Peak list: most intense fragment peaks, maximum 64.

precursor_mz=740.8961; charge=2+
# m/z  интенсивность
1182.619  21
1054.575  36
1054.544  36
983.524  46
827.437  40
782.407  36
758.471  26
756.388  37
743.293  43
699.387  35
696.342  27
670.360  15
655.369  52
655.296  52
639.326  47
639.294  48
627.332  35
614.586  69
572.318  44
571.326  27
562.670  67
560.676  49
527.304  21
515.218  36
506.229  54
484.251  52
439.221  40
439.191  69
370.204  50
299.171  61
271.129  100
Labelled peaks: 299.17 [b3], 983.52 [y10], 827.44 [y8], 756.39 [y7], 782.41 [b9], 1054.58 [y11], 699.39 [y6], 571.33 [y5], 1182.62 [y12]
Candidates, best first:
1. AVQQAGVAGQPADLR 99%
PTMs: none
Mass error: -1.2 ppm
Intensity explained: 25%
Backbone bonds with an ion: 7 of 14
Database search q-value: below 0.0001
Taxon: Caulobacter vibrioides
Observed mass: 1479.778 Da

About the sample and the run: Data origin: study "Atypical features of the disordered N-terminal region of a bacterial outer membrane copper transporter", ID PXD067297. The material is from Caulobacter vibrioides NA1000. Conditions of this sample: strain: NA1000; medium: PYE. Digestion: trypsin. Acquisition was done on timsTOF Pro.